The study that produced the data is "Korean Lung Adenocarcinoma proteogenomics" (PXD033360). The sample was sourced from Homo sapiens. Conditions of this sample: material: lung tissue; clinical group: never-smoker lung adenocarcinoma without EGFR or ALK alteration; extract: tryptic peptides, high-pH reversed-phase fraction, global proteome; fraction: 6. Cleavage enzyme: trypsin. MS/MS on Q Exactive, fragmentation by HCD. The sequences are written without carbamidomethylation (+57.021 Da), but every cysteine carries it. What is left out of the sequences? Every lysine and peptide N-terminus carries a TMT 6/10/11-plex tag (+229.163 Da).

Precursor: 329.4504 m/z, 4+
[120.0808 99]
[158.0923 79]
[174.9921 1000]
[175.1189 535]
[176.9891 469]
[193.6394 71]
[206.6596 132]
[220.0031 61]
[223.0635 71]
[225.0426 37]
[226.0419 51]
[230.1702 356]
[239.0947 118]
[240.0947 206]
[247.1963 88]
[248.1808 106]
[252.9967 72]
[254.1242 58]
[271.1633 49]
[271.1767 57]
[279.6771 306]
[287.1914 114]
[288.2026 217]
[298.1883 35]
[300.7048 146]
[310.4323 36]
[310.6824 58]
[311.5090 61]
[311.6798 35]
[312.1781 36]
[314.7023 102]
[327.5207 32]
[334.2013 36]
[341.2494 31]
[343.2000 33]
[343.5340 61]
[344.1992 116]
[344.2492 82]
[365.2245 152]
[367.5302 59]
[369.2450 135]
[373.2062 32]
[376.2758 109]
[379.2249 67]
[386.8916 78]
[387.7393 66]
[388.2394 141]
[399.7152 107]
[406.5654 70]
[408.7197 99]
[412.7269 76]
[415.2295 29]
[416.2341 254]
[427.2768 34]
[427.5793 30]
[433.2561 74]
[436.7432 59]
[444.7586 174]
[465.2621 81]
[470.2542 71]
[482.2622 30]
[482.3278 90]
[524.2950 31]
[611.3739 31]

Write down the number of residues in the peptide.
Number of residues: 8.

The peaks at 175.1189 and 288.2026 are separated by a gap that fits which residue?
The observed gap, 113.0837, agrees with the residue mass of leucine or isoleucine (L/I), 113.0841.

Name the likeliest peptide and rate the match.
RLEENRLR, very high, 99%

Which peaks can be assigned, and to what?
158.0923 y1-NH3, 175.1189 y1, 193.6394 b1^2+, 230.1702 intact tag, 271.1633 y4-NH3^2+, 271.1767 y2-NH3, 279.6771 y4^2+, 288.2026 y2, 314.7023 b3^2+, 343.2000 b6^3+, 344.1992 y5^2+, 379.2249 b4^2+, 399.7152 y6-H2O^2+, 408.7197 y6^2+, 427.2768 y3-NH3, 465.2621 y7^2+, 482.3278 b2-NH3, 611.3739 b3-NH3